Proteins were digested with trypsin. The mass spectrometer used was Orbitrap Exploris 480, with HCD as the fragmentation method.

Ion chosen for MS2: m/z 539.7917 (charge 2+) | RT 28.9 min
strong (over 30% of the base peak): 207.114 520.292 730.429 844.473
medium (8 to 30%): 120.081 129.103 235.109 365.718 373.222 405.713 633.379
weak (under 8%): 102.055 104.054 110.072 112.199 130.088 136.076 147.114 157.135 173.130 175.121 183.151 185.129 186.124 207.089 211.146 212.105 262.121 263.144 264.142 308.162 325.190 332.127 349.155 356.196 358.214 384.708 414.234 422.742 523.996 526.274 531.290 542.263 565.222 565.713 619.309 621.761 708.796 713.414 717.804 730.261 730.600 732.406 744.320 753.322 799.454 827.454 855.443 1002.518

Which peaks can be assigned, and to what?
  120.081 imm F
  175.121 y1
  183.151 int. PL-CO
  207.114 a2
  211.146 int. PL
  212.105 int. NP
  235.109 b2
  262.121 int. FN
  325.190 int. NPL
  332.127 b3-NH3
  349.155 b3
  356.196 y3-NH3
  358.214 int. PLF
  365.718 y6²⁺
  373.222 y3
  422.742 y7²⁺
  520.292 y4
  542.263 b5-NH3
  633.379 y5
  730.429 y6
  827.454 y7-NH3
  844.473 y7

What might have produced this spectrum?
SFNPLFPTR
Reliability: 99%